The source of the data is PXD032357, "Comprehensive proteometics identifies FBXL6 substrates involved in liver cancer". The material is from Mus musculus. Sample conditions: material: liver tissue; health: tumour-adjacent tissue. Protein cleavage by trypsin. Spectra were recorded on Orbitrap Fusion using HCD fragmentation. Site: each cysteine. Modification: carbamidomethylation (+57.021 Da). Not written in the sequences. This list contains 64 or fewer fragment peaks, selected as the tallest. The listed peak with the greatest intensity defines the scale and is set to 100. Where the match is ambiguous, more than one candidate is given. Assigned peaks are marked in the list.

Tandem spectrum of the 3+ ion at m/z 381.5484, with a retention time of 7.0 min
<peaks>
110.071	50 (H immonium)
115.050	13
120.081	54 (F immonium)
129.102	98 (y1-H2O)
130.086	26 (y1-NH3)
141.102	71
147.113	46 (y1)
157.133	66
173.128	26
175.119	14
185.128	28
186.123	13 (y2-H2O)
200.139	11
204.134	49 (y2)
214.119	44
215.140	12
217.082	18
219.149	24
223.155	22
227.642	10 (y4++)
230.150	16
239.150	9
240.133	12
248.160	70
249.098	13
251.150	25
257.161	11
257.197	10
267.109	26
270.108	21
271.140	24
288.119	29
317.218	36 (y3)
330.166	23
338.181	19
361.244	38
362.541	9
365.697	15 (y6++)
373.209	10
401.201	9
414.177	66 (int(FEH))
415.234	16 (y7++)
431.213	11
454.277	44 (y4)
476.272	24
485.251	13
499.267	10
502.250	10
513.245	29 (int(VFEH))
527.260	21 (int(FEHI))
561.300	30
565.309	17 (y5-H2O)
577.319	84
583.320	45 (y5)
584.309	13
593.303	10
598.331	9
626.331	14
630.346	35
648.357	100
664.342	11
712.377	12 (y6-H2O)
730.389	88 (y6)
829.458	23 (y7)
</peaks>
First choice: AK[GG]VFEHIGK
Est. probability: 99%
Modified residues: a diglycine remnant of ubiquitin on K2
Elemental formula: C52H83N15O14
Theoretical neutral mass: 1141.6244 Da
Precursor error: -0.9 ppm
Cleavages seen: 7 of 8
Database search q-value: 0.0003